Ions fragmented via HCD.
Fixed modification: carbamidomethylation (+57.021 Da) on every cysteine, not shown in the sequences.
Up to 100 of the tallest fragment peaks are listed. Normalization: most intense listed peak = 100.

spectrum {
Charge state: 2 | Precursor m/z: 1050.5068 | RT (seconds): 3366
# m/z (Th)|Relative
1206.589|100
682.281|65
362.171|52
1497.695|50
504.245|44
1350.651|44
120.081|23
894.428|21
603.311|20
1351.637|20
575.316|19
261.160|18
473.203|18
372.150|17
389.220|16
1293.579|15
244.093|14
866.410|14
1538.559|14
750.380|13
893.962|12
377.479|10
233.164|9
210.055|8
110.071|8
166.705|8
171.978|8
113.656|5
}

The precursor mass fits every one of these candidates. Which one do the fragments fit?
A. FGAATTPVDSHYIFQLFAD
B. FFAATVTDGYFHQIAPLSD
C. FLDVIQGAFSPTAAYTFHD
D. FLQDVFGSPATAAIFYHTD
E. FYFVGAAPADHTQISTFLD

D, i.e. FLQDVFGSPATAAIFYHTD.

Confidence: almost certain, 99%
Peak identities:
* 372.150 = y3
* 682.281 = y5
* 866.410 = y7
* 1206.589 = y11
* 1350.651 = y13
* 1497.695 = y14
* 261.160 = b2
* 389.220 = b3
* 504.245 = b4
* 603.311 = b5
* 750.380 = b6
* 894.428 = b8
* 233.164 = a2
* 575.316 = a5
* 244.093 = int. QD
* 362.171 = int. DVF
* 110.071 = Imm-H
* 120.081 = Imm-F